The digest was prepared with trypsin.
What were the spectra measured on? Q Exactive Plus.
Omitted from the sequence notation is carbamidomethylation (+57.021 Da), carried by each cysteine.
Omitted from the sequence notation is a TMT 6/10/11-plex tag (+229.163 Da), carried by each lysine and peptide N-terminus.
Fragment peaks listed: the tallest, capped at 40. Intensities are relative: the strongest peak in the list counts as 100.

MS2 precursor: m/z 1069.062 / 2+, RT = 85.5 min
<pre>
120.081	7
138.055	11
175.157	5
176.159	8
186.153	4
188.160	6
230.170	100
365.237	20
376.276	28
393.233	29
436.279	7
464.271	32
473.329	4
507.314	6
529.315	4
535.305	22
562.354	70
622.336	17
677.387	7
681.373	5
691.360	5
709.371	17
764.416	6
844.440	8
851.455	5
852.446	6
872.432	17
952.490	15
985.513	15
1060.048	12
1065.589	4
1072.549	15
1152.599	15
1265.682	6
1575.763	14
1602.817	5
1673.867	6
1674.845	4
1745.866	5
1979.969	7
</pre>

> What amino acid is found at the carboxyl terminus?
K, that is, lysine.

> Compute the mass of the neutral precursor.
(m/z − 1.00728) × 2 = 2136.109 Da.

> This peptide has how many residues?
It contains 15 residues.

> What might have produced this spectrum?
YAASSYLSLTSSDWK [99%]

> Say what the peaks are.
[(230.170, "cleaved tag"), (365.237, "a(1)"), (376.276, "y(1)"), (393.233, "b(1)"), (436.279, "a(2)"), (464.271, "b(2)"), (507.314, "a(3)"), (535.305, "b(3)"), (562.354, "y(2)"), (622.336, "b(4)"), (677.387, "y(3)"), (681.373, "a(5)"), (691.360, "b(5)-H2O"), (709.371, "b(5)"), (764.416, "y(4)"), (844.440, "a(6)"), (851.455, "y(5)"), (872.432, "b(6)"), (952.490, "y(6)"), (985.513, "b(7)"), (1060.048, "precursor-H2O²⁺"), (1065.589, "y(7)"), (1072.549, "b(8)"), (1152.599, "y(8)"), (1265.682, "y(9)"), (1575.763, "b(13)"), (1602.817, "y(12)"), (1673.867, "y(13)")]

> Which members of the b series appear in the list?
b1, b2, b3, b4, b5, b6, b7, b8 and b13.

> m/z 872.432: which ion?
You are looking at b(6) at m/z 872.432, which corresponds to the first 6 residues (YAASSY), charge 1+.

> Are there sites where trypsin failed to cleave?
It has none.